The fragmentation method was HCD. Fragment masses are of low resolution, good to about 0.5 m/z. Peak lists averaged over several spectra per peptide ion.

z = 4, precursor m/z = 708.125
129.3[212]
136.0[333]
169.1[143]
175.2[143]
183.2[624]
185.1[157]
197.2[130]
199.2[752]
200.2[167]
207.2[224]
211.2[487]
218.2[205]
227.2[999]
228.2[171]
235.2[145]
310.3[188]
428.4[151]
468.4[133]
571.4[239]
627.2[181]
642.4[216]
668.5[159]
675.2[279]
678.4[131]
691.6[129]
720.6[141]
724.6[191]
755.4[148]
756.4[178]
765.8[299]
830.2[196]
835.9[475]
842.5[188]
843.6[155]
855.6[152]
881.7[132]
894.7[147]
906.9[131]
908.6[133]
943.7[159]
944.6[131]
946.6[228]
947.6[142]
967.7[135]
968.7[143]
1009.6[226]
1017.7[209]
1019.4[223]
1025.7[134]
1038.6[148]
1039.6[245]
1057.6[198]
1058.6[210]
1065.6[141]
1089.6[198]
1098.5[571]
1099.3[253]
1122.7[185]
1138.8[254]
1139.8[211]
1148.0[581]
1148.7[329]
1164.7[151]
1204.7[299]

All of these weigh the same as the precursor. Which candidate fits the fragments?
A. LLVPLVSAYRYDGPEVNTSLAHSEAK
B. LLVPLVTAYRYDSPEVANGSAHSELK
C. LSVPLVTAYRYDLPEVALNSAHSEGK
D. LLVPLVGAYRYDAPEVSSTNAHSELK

Candidate A. Ion types: b and y; matched: 17 for A, 9 for B, 6 for C and 6 for D.

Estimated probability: 99%
Ion assignments:
136.0	imm. Y
199.2	a2
218.2	y2
227.2	b2
571.4	y5
642.4	y6
720.6	y14++
724.6	b13++
755.4	y7
835.9	y23+++
842.5	y8
943.7	y9
1019.4	y18++
1039.6	y10-H2O
1057.6	y10
1098.5	y20++
1138.8	y21-H2O++ or y11-H2O
1148.0	y21++